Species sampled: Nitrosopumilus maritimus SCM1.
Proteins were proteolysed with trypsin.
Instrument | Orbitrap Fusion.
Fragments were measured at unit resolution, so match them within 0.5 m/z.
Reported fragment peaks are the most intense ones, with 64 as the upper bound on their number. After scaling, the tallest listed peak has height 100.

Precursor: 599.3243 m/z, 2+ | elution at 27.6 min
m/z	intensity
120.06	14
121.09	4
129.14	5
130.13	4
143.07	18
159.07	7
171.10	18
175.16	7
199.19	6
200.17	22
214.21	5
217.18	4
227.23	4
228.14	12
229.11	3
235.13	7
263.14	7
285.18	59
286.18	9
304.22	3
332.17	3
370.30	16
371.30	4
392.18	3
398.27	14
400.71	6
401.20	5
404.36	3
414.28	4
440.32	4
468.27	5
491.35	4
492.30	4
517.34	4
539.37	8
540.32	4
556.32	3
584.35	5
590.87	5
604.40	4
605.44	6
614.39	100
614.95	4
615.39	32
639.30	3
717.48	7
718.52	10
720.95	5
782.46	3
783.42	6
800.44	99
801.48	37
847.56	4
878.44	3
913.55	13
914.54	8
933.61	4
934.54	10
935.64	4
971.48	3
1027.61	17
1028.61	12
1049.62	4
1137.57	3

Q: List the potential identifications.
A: AVNIWPVNER, very high

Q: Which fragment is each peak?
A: 614.39 (y_5), 800.44 (y_6), 285.18 (b_3), 801.48 (y_6 13C), 143.07 (a_2), 171.10 (b_2), 1027.61 (y_8), 370.30 (a_4), 398.27 (b_4), 913.55 (y_7), 1028.61 (y_8 13C), 914.54 (y_7 13C), 175.16 (y_1), 159.07 (imm. W), 400.71 (y_6 2+), 783.42 (y_6-NH3), 584.35 (b_5), 517.34 (y_4), 556.32 (a_5), 304.22 (y_2), 782.46 (y_6-H2O)

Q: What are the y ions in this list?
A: y1, y2, y4, y5, y6, y7 and y8.